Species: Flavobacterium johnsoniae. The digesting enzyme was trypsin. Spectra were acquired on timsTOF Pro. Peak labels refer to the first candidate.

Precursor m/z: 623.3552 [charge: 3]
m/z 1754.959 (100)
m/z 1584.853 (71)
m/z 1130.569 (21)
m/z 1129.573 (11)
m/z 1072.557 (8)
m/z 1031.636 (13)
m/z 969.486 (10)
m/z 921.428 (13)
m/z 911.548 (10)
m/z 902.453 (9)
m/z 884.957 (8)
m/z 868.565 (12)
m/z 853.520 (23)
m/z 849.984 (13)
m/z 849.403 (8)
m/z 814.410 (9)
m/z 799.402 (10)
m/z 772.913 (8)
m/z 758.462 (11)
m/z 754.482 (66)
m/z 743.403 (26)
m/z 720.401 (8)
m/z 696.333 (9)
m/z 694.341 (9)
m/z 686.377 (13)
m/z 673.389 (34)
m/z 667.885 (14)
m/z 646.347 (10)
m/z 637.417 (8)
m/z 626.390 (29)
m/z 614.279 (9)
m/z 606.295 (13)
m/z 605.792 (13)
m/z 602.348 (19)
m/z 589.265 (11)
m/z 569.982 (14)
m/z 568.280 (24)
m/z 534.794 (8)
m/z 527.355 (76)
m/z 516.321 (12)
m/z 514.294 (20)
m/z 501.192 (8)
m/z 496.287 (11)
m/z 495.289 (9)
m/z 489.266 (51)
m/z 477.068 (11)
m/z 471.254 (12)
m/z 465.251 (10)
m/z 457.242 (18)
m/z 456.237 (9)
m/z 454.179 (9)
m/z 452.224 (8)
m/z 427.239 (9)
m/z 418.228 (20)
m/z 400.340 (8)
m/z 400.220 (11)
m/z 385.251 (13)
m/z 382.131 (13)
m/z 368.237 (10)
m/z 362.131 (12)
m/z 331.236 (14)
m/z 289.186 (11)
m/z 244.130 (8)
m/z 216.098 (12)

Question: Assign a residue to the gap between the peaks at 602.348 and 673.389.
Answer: That is a gap of 71.041, so it matches alanine (A) (residue mass 71.037).

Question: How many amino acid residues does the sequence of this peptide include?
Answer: Residue count: 19.

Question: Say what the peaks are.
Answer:
ion	m/z
y3	289.186
y4-H2O	400.220
y4	418.228
y5-H2O	471.254
y5	489.266
y6	602.348
b6	626.390
y7	673.389
y15^2	743.403
b9	853.520
y9	902.453
y11	1072.557
y12	1129.573
y16	1584.853
y18	1754.959

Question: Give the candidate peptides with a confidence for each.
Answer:
  IGLVDKIGGLNDAIAEAAK [secure]

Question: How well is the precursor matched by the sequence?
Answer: The computed m/z is 623.3544; the error is therefore +1.2 ppm.

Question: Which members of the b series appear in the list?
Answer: b6 and b9.

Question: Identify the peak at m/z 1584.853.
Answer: m/z: 1584.853 | Ion: y16 | Description: the last 16 residues (VDKIGGLNDAIAEAAK), charge 1+